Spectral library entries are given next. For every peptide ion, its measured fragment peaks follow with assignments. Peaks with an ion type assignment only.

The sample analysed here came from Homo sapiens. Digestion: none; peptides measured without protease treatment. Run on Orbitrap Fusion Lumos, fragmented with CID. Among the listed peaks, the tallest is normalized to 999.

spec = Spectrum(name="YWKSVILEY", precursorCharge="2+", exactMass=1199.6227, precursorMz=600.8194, mz=np.array([182.081,215.139,243.134,293.113,311.123,322.154,350.149,356.217,406.196,413.276,424.207,428.287,478.243,501.275,510.281,519.281,537.292,646.336,664.345,723.393,777.429,833.470,851.487,890.514,1001.536,1019.559,1037.568]), intensity=np.array([257,76,196,597,181,196,544,56,28,30,323,95,112,90,597,29,229,37,279,104,742,30,847,940,32,999,38]), assignment=["y1","internal LE-CO","internal LE","y2-H2O","y2","a2","b2","internal ILE","y3-H2O","internal SVIL","y3","internal KSVI","b3","b8-H2O++","b8++","y4-H2O","y4","b5-H2O","b5","y6","b6","y7-H2O","y7","b7","b8-H2O","b8","y8"])
ID confidence: confident, 99%

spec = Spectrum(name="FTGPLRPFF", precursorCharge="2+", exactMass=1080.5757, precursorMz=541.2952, mz=np.array([166.086,221.128,249.123,288.134,380.211,388.725,410.207,417.237,424.264,450.238,458.756,467.759,498.268,566.309,672.384,776.444,833.466,899.472,916.505]), intensity=np.array([56,187,200,48,40,55,282,197,53,442,171,51,36,174,229,155,999,431,54]), assignment=["y1","a2","b2","b3-H2O","y6-NH3++","y6++","y3","y7++","internal GPLR","b8-NH3++","b8++","y8++","b5-H2O","y4","b6","y6","y7","b8-NH3","b8"])
ID confidence: confident, 99%